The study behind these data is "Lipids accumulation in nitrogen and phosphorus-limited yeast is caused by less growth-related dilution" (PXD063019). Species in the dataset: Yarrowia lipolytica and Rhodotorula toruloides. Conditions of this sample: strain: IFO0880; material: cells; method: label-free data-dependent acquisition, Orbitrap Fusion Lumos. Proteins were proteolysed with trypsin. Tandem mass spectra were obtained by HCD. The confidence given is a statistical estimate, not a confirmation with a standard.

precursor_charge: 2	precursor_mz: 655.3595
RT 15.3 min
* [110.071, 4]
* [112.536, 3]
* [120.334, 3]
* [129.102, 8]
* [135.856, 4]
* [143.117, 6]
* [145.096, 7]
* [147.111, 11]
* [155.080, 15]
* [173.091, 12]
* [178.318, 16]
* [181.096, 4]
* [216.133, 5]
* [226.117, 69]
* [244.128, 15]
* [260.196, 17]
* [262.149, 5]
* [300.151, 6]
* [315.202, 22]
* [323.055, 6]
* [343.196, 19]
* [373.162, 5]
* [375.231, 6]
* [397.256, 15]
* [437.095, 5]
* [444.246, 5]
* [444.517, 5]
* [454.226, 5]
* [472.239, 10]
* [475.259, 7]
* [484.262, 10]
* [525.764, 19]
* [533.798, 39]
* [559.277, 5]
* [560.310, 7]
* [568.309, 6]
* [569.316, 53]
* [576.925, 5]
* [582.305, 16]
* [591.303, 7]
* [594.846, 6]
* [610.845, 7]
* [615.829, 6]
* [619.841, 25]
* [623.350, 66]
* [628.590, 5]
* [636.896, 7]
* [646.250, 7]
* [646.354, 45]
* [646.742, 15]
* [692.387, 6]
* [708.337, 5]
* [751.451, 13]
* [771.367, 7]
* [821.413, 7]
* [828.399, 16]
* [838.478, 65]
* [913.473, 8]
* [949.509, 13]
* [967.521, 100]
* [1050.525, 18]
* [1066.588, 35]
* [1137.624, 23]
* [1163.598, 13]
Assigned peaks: 147.111 = y1; 260.196 = y2; 397.256 = y3; 623.350 = y5; 751.451 = y6; 838.478 = y7; 967.521 = y8; 484.262 = y8^2; 1066.588 = y9; 533.798 = y9^2; 1137.624 = y10; 569.316 = y10^2; 619.841 = y11^2; 173.091 = b2; 244.128 = b3; 343.196 = b4; 472.239 = b5; 559.277 = b6; 1050.525 = b10; 525.764 = b10^2; 1163.598 = b11; 582.305 = b11^2; 129.102 = y1-H2O; 949.509 = y8-H2O; 475.259 = y8-H2O^2; 560.310 = y10-H2O^2; 155.080 = b2-H2O; 226.117 = b3-H2O; 454.226 = b5-H2O; 145.096 = a2; 216.133 = a3; 315.202 = a4; 444.246 = a5; 646.354 = p-H2O^2; 110.071 = imm. H
Top hit: ATAVESKPEHLK, probability 0.50; ATAVESKPEHIK, probability 0.50
Mass alone cannot separate the I and L versions.
Measured neutral mass: 1308.704 Da